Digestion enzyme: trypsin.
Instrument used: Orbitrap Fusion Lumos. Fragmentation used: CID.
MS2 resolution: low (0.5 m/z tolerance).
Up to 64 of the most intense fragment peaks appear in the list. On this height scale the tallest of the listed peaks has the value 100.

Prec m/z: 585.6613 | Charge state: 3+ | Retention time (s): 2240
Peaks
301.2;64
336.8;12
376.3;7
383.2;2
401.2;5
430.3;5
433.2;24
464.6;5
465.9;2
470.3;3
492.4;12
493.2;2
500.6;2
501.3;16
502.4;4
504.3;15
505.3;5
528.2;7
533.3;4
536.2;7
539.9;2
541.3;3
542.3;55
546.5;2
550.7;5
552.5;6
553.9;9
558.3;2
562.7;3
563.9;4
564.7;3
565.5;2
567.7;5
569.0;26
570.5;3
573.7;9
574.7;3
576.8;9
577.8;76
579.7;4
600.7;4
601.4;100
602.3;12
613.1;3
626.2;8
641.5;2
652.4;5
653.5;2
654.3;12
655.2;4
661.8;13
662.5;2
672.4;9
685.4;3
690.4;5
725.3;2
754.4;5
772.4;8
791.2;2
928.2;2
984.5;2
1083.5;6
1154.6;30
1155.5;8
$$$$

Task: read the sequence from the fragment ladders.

For the precursor at m/z 585.6613 in charge state 3+, the neutral mass is 1753.962 Da.

y ions, from the C-terminus, starting at water plus a proton (19.018):
y1 376.3: +357.3 = K(+229.16)
y2 433.2: +56.9 = G
y3 504.3: +71.1 = A
y4 601.4: +97.1 = P
y5 672.4: +71.0 = A
From the last y ion up to MH+: 1082.6 = residues not identified by this step

Starting from a proton (1.007), the b series reads from the N-terminus:
b1 301.2: +300.2 = A with the terminal +229.16
b2 430.3: +129.1 = E
b3 501.3: +71.0 = A
b5 685.4: +184.1 = a gap, perhaps A + L/I, or P + S
b6 772.4: +87.0 = S
b8 984.5: +212.1 = a gap, perhaps D + P, or L/I + V
b9 1083.5: +99.0 = V
b10 1154.6: +71.1 = A

Result: [TMT6plex]-AEA{184.1}S{212.1}VAPAGK[TMT6plex], incomplete where a mass is shown.

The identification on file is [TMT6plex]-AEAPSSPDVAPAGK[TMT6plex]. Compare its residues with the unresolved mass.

Gap 184.1 -> PS (184.085)
Gap 212.1 -> PD (212.080)
Whole peptide: calculated 1753.962 Da, measured 1753.962.

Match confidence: 99%
Annotation:
376.3,y(1)
433.2,y(2)
504.3,y(3)
601.4,y(4)
672.4,y(5)
336.8,y(5)^2
492.4,y(8)^2
301.2,b(1)
430.3,b(2)
501.3,b(3)
685.4,b(5)
772.4,b(6)
984.5,b(8)
1083.5,b(9)
542.3,b(9)^2
1154.6,b(10)
577.8,b(10)^2
626.2,b(11)^2
661.8,b(12)^2
690.4,b(13)^2
533.3,b(9)-18^2
569.0,b(10)-18^2
654.3,y(12)-18^2 or y(5)-18
502.4,b(3) M+1
505.3,y(3) M+1
602.3,y(4) M+1
1155.5,b(10) M+1